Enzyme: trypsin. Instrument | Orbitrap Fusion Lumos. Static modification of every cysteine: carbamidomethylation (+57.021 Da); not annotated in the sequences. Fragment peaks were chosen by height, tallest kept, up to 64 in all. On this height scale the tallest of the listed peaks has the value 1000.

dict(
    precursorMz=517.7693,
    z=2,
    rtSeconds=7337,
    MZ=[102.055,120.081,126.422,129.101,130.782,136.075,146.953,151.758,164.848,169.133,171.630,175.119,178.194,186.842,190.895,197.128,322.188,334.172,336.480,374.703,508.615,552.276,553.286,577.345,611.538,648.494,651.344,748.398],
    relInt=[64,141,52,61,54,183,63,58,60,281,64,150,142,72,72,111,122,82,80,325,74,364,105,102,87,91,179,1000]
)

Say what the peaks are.
175.119 y1+ | 322.188 y2+ | 552.276 y4+ | 651.344 y5+ | 748.398 y6+ | 374.703 y6++ | 169.133 int PV-CO | 197.128 int PV | 102.055 immonium E | 120.081 immonium F

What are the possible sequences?
(+42.01)-MIPVTEFR
Certainty: 0.99